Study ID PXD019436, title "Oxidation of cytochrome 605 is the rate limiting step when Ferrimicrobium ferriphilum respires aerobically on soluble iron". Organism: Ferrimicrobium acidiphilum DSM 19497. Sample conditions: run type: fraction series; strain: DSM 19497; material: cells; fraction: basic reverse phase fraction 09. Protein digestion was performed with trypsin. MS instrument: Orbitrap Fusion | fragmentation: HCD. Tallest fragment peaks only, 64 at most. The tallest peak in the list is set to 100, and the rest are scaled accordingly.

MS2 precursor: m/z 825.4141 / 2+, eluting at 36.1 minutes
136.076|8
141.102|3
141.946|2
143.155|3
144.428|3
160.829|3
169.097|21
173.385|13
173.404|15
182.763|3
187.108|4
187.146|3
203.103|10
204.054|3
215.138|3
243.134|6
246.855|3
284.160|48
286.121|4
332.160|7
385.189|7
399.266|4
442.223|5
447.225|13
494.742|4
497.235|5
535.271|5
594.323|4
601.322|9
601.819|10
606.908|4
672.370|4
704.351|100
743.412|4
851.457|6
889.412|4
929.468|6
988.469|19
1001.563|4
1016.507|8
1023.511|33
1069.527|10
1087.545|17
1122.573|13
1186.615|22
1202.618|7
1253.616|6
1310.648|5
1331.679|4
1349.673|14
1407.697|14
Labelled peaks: y7 (851.46) | y9 +GD (1023.51) | y10 +V (1122.57) | y11 +M (1253.62) | y12 +G (1310.65) | y13 +P (1407.70) | y13^2+ (704.35) | b2 +IE (243.13) | a2 (215.14) | int. PGM (286.12) | int. PGMV (385.19)
Match: IEPGMVGDTEFSLVR
Estimated confidence: very likely
Other candidates: none found
Modifications: none
Monoisotopic mass: 1648.8131 Da
Bond coverage: 6 of 14
Protein's organism: Ferrimicrobium acidiphilum